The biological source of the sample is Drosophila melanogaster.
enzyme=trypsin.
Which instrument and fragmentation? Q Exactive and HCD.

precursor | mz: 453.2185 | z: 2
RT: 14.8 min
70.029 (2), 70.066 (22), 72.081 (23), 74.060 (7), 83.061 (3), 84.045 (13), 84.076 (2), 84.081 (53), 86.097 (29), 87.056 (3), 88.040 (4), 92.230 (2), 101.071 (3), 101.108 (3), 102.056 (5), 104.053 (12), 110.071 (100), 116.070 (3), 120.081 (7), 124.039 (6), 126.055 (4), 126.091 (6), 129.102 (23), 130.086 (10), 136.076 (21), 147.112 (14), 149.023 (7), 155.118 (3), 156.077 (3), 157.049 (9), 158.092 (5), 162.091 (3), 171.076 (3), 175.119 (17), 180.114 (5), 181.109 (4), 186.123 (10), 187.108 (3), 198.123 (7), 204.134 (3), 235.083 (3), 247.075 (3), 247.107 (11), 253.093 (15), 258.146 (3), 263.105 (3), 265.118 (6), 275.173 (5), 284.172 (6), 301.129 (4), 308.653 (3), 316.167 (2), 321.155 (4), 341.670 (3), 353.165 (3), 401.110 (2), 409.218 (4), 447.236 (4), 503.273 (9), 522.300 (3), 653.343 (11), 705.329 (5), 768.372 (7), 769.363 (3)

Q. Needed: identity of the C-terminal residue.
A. Arginine [R].

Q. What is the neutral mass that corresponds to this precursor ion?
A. Mass (neutral) 904.422 Da, computed as (m/z − 1.00728) × 2.

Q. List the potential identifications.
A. HDMLAYR
Confidence in the match: secure
Runners-up: none in contention

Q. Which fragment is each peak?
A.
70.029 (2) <none>, 70.066 (22) <none>, 72.081 (23) <none>, 74.060 (7) <none>, 83.061 (3) <none>, 84.045 (13) <none>, 84.076 (2) <none>, 84.081 (53) <none>, 86.097 (29) <imm L/I>, 87.056 (3) <none>, 88.040 (4) <imm D>, 92.230 (2) <none>, 101.071 (3) <none>, 101.108 (3) <none>, 102.056 (5) <none>, 104.053 (12) <imm M>, 110.071 (100) <imm H>, 116.070 (3) <none>, 120.081 (7) <none>, 124.039 (6) <none>, 126.055 (4) <none>, 126.091 (6) <none>, 129.102 (23) <none>, 130.086 (10) <none>, 136.076 (21) <imm Y>, 147.112 (14) <none>, 149.023 (7) <none>, 155.118 (3) <none>, 156.077 (3) <none>, 157.049 (9) <none>, 158.092 (5) <y1-NH3>, 162.091 (3) <none>, 171.076 (3) <none>, 175.119 (17) <y1>, 180.114 (5) <none>, 181.109 (4) <none>, 186.123 (10) <none>, 187.108 (3) <none>, 198.123 (7) <none>, 204.134 (3) <none>, 235.083 (3) <b2-H2O>, 247.075 (3) <none>, 247.107 (11) <none>, 253.093 (15) <b2>, 258.146 (3) <none>, 263.105 (3) <none>, 265.118 (6) <none>, 275.173 (5) <none>, 284.172 (6) <none>, 301.129 (4) <none>, 308.653 (3) <none>, 316.167 (2) <internal-MLA>, 321.155 (4) <y2-NH3>, 341.670 (3) <none>, 353.165 (3) <none>, 401.110 (2) <none>, 409.218 (4) <y3>, 447.236 (4) <none>, 503.273 (9) <none>, 522.300 (3) <y4>, 653.343 (11) <y5>, 705.329 (5) <none>, 768.372 (7) <y6>, 769.363 (3) <none>

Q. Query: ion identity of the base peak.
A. Peak at m/z 110.071, assigned imm H: the immonium ion of histidine.

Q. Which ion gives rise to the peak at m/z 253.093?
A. m/z 253.093 is b2: the first 2 residues (HD), charge 1+.

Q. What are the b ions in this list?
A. b2.